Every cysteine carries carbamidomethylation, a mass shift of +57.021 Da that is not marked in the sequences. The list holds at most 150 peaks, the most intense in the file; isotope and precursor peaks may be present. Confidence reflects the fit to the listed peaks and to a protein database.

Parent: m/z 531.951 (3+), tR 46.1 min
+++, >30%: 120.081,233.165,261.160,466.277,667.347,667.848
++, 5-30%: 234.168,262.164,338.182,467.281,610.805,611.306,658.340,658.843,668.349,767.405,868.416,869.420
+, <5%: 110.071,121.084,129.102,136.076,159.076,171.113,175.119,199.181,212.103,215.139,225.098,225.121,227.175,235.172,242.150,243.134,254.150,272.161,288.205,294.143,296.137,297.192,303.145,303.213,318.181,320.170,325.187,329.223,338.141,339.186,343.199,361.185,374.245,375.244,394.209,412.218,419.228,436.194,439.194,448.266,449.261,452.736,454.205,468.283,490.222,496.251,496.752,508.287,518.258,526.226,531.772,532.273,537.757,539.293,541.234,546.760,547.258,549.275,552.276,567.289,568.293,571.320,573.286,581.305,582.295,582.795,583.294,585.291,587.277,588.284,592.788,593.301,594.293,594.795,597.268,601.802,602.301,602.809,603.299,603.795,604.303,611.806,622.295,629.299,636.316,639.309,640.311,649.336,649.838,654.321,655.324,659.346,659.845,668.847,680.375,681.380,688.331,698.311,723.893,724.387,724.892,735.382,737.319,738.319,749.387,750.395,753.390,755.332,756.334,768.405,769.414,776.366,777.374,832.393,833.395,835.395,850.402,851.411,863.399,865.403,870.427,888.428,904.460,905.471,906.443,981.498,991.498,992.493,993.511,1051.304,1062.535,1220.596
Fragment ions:
y2 +RK: 303.213
y3 +Y: 466.277
y4 +D: 581.305
y5 +V: 680.375
y6 +S: 767.405
y7 +H: 904.460
y7^2: 452.736
y8 +S: 991.498
y8^2: 496.251
y9 +A: 1062.535
y10^2 +T: 582.295
y11 +G: 1220.596
y11^2: 610.805
y12^2 +L: 667.347
y13^2 +I: 723.893
b2 +FI: 261.160
b3 +L: 374.245
y1-H2O: 129.102
y3-H2O: 448.266
y10-H2O^2: 573.286
y11-H2O^2: 601.802
y12-H2O^2: 658.340
a2: 233.165
GT internal: 159.076
LG internal: 171.113
IL-CO internal: 199.181
SH internal: 225.098
IL internal: 227.175
LGT-H2O internal: 254.150
LGT internal: 272.161
ASH internal: 296.137
YR internal: 320.170
LGTA internal: 343.199
HSVD internal: 439.194
immonium H: 110.071
immonium F: 120.081
immonium Y: 136.076
immonium F 13C: 121.084
a2 13C: 234.168
a2 13C2: 235.172
b2 13C: 262.164
y3 13C: 467.281
y3 13C2: 468.283
y8^2 13C: 496.752
y10^2 13C: 582.795
y10^2 13C2: 583.294
y11-H2O^2 13C: 602.301
y11^2 13C: 611.306
y11^2 13C2: 611.806
y12-H2O^2 13C: 658.843
y12-H2O^2 13C2: 659.346
y12-H2O^2 13C3: 659.845
y12^2 13C: 667.848
y12^2 13C2: 668.349
y12^2 13C3: 668.847
y5 13C: 681.380
y6 13C: 768.405
y6 13C2: 769.414
y7 13C: 905.471
y8 13C: 992.493
Assignment: FILGTASHSVDYRK
Chance of being right: 0.99
Mods: none
Calculated monoisotopic mass: 1592.8311 Da
Bonds covered: 12 of 13
Source protein: FAD-dependent oxidoreductase domain-containing protein 2 (FOXRED2, Q8IWF2)
Location: 380-393
Taxon: Homo sapiens
Precursor neutral mass: 1592.831 Da
Residues whose order the peaks leave open: R13-K14

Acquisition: In terms of species, the sample is from Homo sapiens. Note that fragmentation was by HCD.